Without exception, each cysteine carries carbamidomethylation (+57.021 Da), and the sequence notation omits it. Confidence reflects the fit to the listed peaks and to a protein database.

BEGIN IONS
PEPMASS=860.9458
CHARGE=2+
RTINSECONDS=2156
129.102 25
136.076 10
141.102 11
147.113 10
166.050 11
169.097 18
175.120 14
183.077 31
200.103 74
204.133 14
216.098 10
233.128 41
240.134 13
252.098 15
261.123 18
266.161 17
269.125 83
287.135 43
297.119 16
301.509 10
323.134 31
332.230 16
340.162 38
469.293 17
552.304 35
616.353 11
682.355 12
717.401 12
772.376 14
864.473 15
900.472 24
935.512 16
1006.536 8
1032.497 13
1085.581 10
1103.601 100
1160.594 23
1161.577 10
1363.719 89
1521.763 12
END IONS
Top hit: AQSAPYPAAFTFHKGK [0.99]
Modifications: none; Calculated mass: 1719.8733 Da; Error: +2.2 ppm; Matched intensity: 82%; Backbone bonds with an ion: 13 of 15; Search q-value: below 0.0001; Precursor neutral mass: 1719.877 Da
Fragment ions: 129.102 is y1-H2O, 136.076 is imm(Y), 141.102 is AP-CO internal, 147.113 is y1, 169.097 is AP internal, 183.077 is b2-NH3, 200.103 is b2, 204.133 is y2, 216.098 is QS internal, 233.128 is PY-CO internal, 240.134 is PAA internal, 261.123 is PY internal, 266.161 is HK internal, 269.125 is b3-H2O, 287.135 is b3, 332.230 is y3, 340.162 is b4-H2O, 469.293 is y4, 552.304 is y10++, 616.353 is y5, 682.355 is y12++, 717.401 is y6, 864.473 is y7, 935.512 is y8, 1006.536 is y9, 1085.581 is y10-H2O, 1103.601 is y10, 1363.719 is y12, 1521.763 is y14

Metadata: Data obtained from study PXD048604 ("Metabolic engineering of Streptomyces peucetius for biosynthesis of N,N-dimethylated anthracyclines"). The biological material was derived from Streptomyces peucetius subsp. caesius. The protease used was trypsin. Fragmentation was carried out by HCD, with Q Exactive HF as the instrument.